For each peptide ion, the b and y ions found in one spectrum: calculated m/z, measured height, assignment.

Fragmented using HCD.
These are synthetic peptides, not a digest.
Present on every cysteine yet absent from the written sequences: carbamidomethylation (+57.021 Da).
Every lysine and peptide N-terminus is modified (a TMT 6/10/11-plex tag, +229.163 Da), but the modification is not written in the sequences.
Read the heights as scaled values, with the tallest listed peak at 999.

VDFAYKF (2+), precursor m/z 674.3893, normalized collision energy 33
329.239 480 b1
444.266 999 b2
523.344 220 y2
591.334 240 b3
591.850 689 b6++
662.371 330 b4
686.407 280 y3
757.445 260 y4
825.434 180 b5
904.513 629 y5
1019.540 440 y6

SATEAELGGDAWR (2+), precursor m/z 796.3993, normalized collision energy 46
175.119 999 y1
317.202 519 b1
361.198 130 y2
388.239 350 b2
432.235 799 y3
489.287 270 b3
547.262 20 y4
604.284 20 y5
618.330 679 b4
689.367 410 b5
774.389 150 y7
818.409 460 b6
903.432 30 y8
931.493 40 b7
974.469 60 y9
988.515 20 b8
1045.536 10 b9
1103.512 20 y10
1160.563 50 b10
1204.559 20 y11
1275.596 10 y12

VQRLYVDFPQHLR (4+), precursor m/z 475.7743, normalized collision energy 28
175.119 40 y1
213.135 40 y3++
288.203 60 y2
307.203 10 b3++
325.690 160 y5++
399.224 210 y6++
425.262 210 y3
445.276 40 b5++
494.811 40 b6++
552.324 999 b7++
553.320 270 y4
625.858 440 b8++
650.373 90 y5
674.385 10 b9++
738.414 60 b10++

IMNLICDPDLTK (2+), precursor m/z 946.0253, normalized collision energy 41
343.254 819 b1
376.276 579 y1
474.295 440 b2
477.323 350 y2
588.338 979 b3
590.407 589 y3
701.422 599 b4
705.434 80 y4
802.487 999 y5
814.506 230 b5
917.514 60 y6
974.536 60 b6
1077.545 90 y7
1089.563 290 b7
1190.629 30 y8
1301.643 40 b9
1303.713 20 y9

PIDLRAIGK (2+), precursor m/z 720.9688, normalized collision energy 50
327.223 40 b1
376.276 200 y1
387.263 10 y5++
412.763 10 b5++
433.297 330 y2
440.307 200 b2
443.805 100 y6++
546.381 140 y3
555.334 999 b3
617.418 160 y4
668.418 130 b4
824.519 60 b5
886.604 160 y6

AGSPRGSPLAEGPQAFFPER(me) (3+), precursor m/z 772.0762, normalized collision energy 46
120.081 999 imm(F)
189.135 999 y1
301.207 210 b1
318.177 30 y2
349.711 150 b5++
358.229 200 b2
378.222 70 b6++
415.230 290 y3
421.738 80 b7++
445.261 729 b3
470.264 40 b8++
526.806 240 b9++
562.325 360 b10++
626.846 440 b11++
655.357 649 b12++
698.415 30 b5
703.883 90 b13++
709.367 150 y5
767.912 340 b14++
780.404 180 y6
803.431 60 b15++
842.468 30 b7
908.462 60 y7
939.521 30 b8
1005.515 60 y8
1052.605 20 b9
1062.537 140 y9
1063.547 40 b19++
1123.642 50 b10
1191.579 50 y10
1252.685 50 b11
1262.616 60 y11
1309.706 60 b12
1375.700 20 y12
1406.759 30 b13
1472.753 60 y13
1616.807 20 y15

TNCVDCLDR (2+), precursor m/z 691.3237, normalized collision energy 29
175.119 639 y1
290.146 20 y2
331.218 90 b1
403.230 20 y3
445.261 50 b2
563.261 919 y4
605.291 70 b3
678.288 50 y5
704.360 110 b4
819.387 999 b5
937.387 30 y7
979.417 120 b6
1051.430 150 y8
1092.502 110 b7
1207.528 669 b8

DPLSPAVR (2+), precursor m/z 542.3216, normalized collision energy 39
175.119 470 y1
274.187 20 y2
345.197 759 b1
442.277 80 y4
529.309 60 y5
555.334 110 b3
642.366 240 b4
739.446 999 y7
810.456 200 b6
909.524 40 b7